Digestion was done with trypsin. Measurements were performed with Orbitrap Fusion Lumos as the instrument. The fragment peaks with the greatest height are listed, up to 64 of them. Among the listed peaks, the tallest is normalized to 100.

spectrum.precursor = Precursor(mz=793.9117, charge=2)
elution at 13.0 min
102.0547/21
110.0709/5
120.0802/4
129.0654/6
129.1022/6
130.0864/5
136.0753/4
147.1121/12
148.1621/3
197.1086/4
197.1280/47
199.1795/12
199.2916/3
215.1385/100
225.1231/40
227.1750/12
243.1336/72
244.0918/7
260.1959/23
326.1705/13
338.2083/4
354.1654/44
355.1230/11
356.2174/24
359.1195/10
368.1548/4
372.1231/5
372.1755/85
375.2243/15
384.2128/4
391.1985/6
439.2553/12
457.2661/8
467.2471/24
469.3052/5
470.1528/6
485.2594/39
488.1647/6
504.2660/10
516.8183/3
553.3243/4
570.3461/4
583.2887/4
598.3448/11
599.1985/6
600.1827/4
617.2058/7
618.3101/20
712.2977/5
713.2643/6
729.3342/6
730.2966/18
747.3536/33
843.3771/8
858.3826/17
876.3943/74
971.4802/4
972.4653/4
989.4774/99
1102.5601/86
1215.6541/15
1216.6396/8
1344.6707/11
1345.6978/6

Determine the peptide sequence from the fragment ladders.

The 2+ precursor ion, m/z 793.9117, has neutral mass 1585.809 Da.

y ions: C-terminus first, starting mass water plus a proton (19.018):
y1 147.1121: +128.0943 = K
y2 260.1959: +113.0838 = L/I
y3 375.2243: +115.0284 = D
y4 504.2660: +129.0417 = E
y5 618.3101: +114.0441 = N
y6 747.3536: +129.0435 = E
y7 876.3943: +129.0407 = E
y8 989.4774: +113.0831 = L/I
y9 1102.5601: +113.0827 = L/I
y10 1215.6541: +113.0940 = L/I
Whole peptide (MH+) minus the last y ion: 371.16 = unidentified residues

b ladder (N-terminus first), start = proton (1.007):
b2 243.1336: +242.1263 = a gap (could be E + L/I, or K + N, in either order)
b3 372.1755: +129.0419 = E
b4 485.2594: +113.0839 = L/I
b5 598.3448: +113.0854 = L/I

Sequence with mass gaps: [242.1263 Da]ELLLEENEDLK. I and L are not distinguished.

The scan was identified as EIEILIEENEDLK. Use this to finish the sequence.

EI weighs 242.127, for the gap of 242.1263.
The peptide's calculated mass is 1585.809 Da.

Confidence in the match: almost certain
Matched peaks:
- 147.1121: y1
- 260.1959: y2
- 375.2243: y3
- 504.2660: y4
- 618.3101: y5
- 747.3536: y6
- 876.3943: y7
- 989.4774: y8
- 1102.5601: y9
- 1215.6541: y10
- 243.1336: b2
- 372.1755: b3
- 485.2594: b4
- 598.3448: b5
- 129.1022: y1-H2O
- 130.0864: y1-NH3
- 729.3342: y6-H2O
- 858.3826: y7-H2O
- 225.1231: b2-H2O
- 354.1654: b3-H2O
- 467.2471: b4-H2O
- 102.0547: a1
- 215.1385: a2
- 457.2661: a4
- 570.3461: a5
- 199.1795: int(IL-CO)
- 227.1750: int(IL)
- 244.0918: int(EN)
- 338.2083: int(IEI-H2O)
- 356.2174: int(IEI)
- 359.1195: int(NED)
- 469.3052: int(IEIL)
- 488.1647: int(ENED)